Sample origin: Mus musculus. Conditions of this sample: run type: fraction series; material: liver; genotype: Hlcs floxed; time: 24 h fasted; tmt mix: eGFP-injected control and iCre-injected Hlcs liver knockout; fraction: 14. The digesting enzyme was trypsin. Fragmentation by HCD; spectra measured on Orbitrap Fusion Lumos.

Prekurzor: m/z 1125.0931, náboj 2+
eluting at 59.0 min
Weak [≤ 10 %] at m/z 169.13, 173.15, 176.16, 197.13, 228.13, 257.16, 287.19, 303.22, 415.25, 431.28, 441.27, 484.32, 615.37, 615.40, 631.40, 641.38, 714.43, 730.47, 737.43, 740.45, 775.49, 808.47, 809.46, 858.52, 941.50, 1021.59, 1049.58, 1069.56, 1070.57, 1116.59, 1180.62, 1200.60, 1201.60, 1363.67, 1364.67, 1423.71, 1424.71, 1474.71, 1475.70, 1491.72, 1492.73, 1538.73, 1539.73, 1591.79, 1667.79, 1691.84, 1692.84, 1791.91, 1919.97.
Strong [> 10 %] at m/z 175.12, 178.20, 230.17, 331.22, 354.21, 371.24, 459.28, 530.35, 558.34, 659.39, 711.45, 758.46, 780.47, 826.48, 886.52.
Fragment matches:
  175.12 y1 +R
  371.24 y3 +PV
  484.32 y4 +I
  711.45 y7 +GAV
  826.48 y8 +N(+0.98)
  941.50 y9 +D
  1069.56 y10 +Q
  1200.60 y11 +M
  1363.67 y12 +Y
  1491.72 y13 +Q
  1691.84 y15 +TV
  331.22 b1 +(+229.16)-T
  459.28 b2 +Q
  558.34 b3 +V
  659.39 b4 +T
  758.46 b5 +V
  886.52 b6 +Q
  1049.58 b7 +Y
  1180.62 b8 +M
  1423.71 b10 +QD
  1538.73 b11 +N(+0.98)
  257.16 y2-NH3
  354.21 y3-NH3
  1474.71 y13-NH3
  441.27 b2-H2O
  641.38 b4-H2O
  740.45 b5-H2O
  303.22 a1
  431.28 a2
  530.35 a3
  631.40 a4
  730.47 a5
  858.52 a6
  1021.59 a7
  1116.59 p-NH3(2+)
  169.13 int PV-CO
  197.13 int PV
  228.13 int QV
  230.17 cleaved tag
  1070.57 y10 iso1
  1201.60 y11 iso1
  1424.71 b10 iso1
  1475.70 y13-NH3 iso1
  1539.73 b11 iso1
Likeliest peptide: (+229.16)-TQVTVQYMQDN(+0.98)GAVIPVR
P(correct): 99%
Mods: a TMT 6/10/11-plex tag on the N-terminus and deamidation on N11
Calculated mass: 2248.1725 Da
Intensity explained: 83%
Bond coverage: 14 of 17
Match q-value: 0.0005